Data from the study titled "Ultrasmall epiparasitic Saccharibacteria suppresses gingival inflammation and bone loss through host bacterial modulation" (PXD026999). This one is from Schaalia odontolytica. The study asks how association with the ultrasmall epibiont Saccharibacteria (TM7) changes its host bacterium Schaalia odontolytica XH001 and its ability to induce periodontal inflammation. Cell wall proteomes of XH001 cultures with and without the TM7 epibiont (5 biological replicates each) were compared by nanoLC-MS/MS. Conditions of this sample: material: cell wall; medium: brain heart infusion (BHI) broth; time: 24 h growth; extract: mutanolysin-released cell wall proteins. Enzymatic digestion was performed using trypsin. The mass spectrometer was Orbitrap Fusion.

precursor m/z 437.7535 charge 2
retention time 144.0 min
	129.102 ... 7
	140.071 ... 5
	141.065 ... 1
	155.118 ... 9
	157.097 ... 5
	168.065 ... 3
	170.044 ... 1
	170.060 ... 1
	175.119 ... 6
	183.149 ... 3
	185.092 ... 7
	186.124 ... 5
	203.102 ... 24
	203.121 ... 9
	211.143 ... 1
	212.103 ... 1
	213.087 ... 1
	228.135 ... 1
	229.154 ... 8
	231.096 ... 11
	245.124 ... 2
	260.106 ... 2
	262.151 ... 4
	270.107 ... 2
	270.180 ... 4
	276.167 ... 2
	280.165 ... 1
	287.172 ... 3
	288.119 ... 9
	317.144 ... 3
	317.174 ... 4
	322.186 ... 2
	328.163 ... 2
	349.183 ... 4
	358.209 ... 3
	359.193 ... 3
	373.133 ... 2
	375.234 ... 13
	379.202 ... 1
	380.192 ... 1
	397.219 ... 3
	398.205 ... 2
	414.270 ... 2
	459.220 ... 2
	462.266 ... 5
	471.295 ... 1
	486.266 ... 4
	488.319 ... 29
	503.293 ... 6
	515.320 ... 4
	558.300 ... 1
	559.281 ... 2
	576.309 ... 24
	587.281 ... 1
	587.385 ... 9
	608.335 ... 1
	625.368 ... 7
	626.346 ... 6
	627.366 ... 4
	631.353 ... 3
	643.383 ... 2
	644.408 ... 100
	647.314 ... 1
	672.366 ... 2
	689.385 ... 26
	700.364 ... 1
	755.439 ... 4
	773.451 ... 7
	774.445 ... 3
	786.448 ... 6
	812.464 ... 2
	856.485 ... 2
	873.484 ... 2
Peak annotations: internal GV-CO 129.10 | internal GV 157.10 | y(1)+ 175.12 | a(2)+ 203.10 | b(2)-H2O+ 213.09 | b(2)+ 231.10 | y(2)-NH3+ 245.12 | y(2)+ 262.15 | b(3)-H2O+ 270.11 | internal GVI 270.18 | b(3)+ 288.12 | y(3)-NH3+ 358.21 | y(3)+ 375.23 | y(4)-NH3+ 471.30 | y(4)+ 488.32 | y(5)+ 587.39 | y(6)+ 644.41 | y(7)-H2O+ 755.44 | y(7)+ 773.45
Ranked matches:
  TEGVILSR	0.99
Mods: none
Monoisotopic mass: 873.4920 Da
Matched intensity: 54%
Bond coverage: 7 of 7
Precursor neutral mass: 873.492 Da
Order taken from the database: none